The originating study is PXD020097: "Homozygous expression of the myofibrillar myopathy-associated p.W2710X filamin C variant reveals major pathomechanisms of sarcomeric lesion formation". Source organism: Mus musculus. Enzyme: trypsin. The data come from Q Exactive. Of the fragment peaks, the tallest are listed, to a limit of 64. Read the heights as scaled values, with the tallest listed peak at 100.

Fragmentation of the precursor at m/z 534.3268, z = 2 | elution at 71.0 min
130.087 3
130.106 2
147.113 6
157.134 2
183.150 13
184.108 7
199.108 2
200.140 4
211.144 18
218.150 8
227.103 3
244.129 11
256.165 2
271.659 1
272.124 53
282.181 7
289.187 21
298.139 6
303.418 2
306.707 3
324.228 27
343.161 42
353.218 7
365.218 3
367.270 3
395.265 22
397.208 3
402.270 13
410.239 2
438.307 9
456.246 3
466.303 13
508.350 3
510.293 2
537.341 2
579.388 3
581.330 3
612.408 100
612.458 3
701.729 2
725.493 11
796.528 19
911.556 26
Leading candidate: (+57.02)-VDAIPLLAAK
How sure: highly likely, 85%
Lower-ranked matches: none of these, less likely, 15%
Elemental formula: C49H86N12O14; Theoretical neutral mass: 1066.6386 Da; Precursor mass error: +0.4 ppm; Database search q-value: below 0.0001; Protein match: Nebulin (Neb, A0A571BF58)
Peak identities:
130.087 3 y1-NH3
130.106 2 unassigned
147.113 6 y1
157.134 2 unassigned
183.150 13 internal IP-CO
184.108 7 unassigned
199.108 2 unassigned
200.140 4 y2-H2O
211.144 18 internal IP
218.150 8 y2
227.103 3 unassigned
244.129 11 a2
256.165 2 internal LAA
271.659 1 unassigned
272.124 53 b2
282.181 7 internal AIP
289.187 21 y3
298.139 6 unassigned
303.418 2 unassigned
306.707 3 y6(2+)
324.228 27 internal IPL
343.161 42 b3
353.218 7 unassigned
365.218 3 unassigned
367.270 3 unassigned
395.265 22 internal AIPL
397.208 3 internal DAIP
402.270 13 y4
410.239 2 unassigned
438.307 9 unassigned
456.246 3 b4
466.303 13 internal PLLAA
508.350 3 unassigned
510.293 2 unassigned
537.341 2 unassigned
579.388 3 unassigned
581.330 3 unassigned
612.408 100 y6
612.458 3 unassigned
701.729 2 unassigned
725.493 11 y7
796.528 19 y8
911.556 26 y9